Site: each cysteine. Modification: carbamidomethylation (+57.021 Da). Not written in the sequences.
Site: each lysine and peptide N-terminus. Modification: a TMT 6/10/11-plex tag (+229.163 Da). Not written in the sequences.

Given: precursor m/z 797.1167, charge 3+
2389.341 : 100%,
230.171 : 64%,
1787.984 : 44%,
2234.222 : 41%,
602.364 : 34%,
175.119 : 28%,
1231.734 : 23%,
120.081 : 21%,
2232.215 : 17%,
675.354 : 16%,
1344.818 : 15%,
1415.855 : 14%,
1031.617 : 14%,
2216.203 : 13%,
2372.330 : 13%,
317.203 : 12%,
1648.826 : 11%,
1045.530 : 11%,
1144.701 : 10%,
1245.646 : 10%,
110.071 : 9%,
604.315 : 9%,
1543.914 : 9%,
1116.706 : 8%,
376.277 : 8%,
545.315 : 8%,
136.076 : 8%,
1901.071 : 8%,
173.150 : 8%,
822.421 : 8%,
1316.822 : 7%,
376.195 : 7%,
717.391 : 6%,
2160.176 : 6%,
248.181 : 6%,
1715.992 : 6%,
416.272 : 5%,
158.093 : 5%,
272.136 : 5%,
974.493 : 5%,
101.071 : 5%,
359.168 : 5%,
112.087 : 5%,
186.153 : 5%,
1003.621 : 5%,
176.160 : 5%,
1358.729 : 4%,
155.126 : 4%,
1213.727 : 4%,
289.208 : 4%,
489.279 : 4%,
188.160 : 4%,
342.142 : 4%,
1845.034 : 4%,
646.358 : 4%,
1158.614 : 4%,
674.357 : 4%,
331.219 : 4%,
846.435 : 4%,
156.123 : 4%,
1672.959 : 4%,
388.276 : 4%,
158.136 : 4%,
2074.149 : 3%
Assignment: SVEEKLSLAQEDLISNR
Conf.: very high
Modified residues: only the fixed ones; Elemental formula: C97[13C]8H179N25[15N]2O35; Monoisotopic mass: 2388.3266 Da; Share of listed intensity explained: 69%; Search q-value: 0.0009; Protein match: Early endosome antigen 1 (EEA1, Q15075); Measured neutral mass: 2388.328 Da; Residues whose order the peaks leave open: S15-N16
Assignments: Imm-Q (101.071), Imm-R-NH3 (112.087), y1-NH3 (158.093), y1 (175.119), intact tag (230.171), y2-NH3 (272.136), a1 (289.208), b1 (317.203), y3-NH3 (359.168), y3 (376.195), a2 (388.276), b2 (416.272), y4 (489.279), b3 (545.315), y5 (602.364), a4 (646.358), b4 (674.357), y6 (717.391), y7 (846.435), y8 (974.493), a5 (1003.621), b5 (1031.617), y9 (1045.530), a6 (1116.706), b6 (1144.701), y10 (1158.614), b7-H2O (1213.727), b7 (1231.734), y11 (1245.646), a8 (1316.822), b8 (1344.818), y12 (1358.729), b9 (1415.855), b10 (1543.914), b11 (1672.959), y13 (1715.992), b12 (1787.984), y14 (1845.034), b13 (1901.071), precursor (2389.341)

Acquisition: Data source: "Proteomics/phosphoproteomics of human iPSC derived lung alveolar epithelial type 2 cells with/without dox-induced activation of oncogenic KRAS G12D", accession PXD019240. Taxonomy: Homo sapiens. Sample details: strain: iPSC line with NKX2-1 GFP and SFTPC tdTomato reporters; material: iPSC-derived alveolar epithelial type 2 cells; genotype: doxycycline-inducible KRAS G12D in AAVS1; extract: whole proteome; tmt mix: doxycycline vs vehicle. Enzymatic digestion was performed using trypsin. Source instrument: Q Exactive HF-X. Where isotope peaks gave a fragment's charge, it was converted to its singly charged m/z.